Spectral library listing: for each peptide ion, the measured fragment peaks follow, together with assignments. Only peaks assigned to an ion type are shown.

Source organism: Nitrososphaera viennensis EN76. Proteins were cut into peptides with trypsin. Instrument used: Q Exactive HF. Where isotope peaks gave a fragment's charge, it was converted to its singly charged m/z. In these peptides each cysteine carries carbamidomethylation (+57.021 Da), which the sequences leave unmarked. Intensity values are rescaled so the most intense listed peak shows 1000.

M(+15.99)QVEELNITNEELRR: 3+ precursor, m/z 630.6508
[175.119]=162 "y1"
[276.101]=116 "b2"
[1144.606]=103 "y9"
[1257.694]=199 "y10"
[1386.735]=295 "y11"
[1497.764]=167 "y12-H2O"
[1515.777]=870 "y12"
[1614.845]=1000 "y13"
[1725.876]=347 "y14-NH3"
[1742.910]=241 "y14"
Chance of being right: 99%

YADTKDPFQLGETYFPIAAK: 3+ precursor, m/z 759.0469
[187.071]=54 "int AD"
[207.113]=663 "a2"
[218.150]=94 "y2"
[235.108]=329 "b2"
[282.181]=133 "int PIA"
[288.119]=76 "int ADT"
[289.187]=283 "y3"
[350.134]=109 "b3"
[353.220]=120 "int PIAA"
[373.187]=104 "int PFQ"
[433.172]=54 "b4-H2O"
[451.183]=60 "b4"
[460.204]=103 "int DTKD"
[488.212]=97 "int DPFQ"
[499.324]=1000 "y5"
[533.745]=114 "b9++"
[646.391]=475 "y6"
[694.304]=257 "b6"
[809.456]=431 "y7"
[910.427]=157 "a8"
[910.504]=418 "y8"
[938.425]=342 "b8"
[1039.547]=188 "y9"
[1066.484]=385 "b9"
[1078.550]=113 "y10-H2O"
[1096.568]=865 "y10"
[1209.655]=339 "y11"
Chance of being right: 99%

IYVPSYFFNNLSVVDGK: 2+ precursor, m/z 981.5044
[136.076]=195 "imm(Y)"
[249.160]=726 "a2"
[277.155]=1000 "b2"
[319.160]=203 "y3"
[348.154]=176 "int PSY"
[418.229]=145 "y4"
[945.500]=162 "y9"
[1092.567]=179 "y10"
[1239.633]=296 "y11"
[1489.731]=200 "y13"
[1586.779]=311 "y14"
Chance of being right: 99%

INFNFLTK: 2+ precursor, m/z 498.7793
[84.081]=28 "imm(K-NH3)"
[86.097]=1000 "imm(L/I)"
[120.081]=50 "imm(F)"
[129.102]=71 "y1-H2O"
[130.086]=22 "y1-NH3"
[147.112]=39 "y1"
[200.139]=27 "a2"
[211.107]=47 "b2-NH3"
[228.134]=74 "b2"
[234.123]=31 "int NF-CO"
[248.160]=90 "y2"
[262.118]=108 "int NF"
[361.243]=54 "y3"
[375.202]=20 "b3"
[376.160]=29 "int NFN"
[409.186]=66 "int FNF"
[508.311]=72 "y4"
[523.228]=50 "int NFNF"
[622.354]=53 "y5"
[769.419]=171 "y6"
[866.439]=92 "y7-NH3"
[883.465]=204 "y7"
Chance of being right: 99%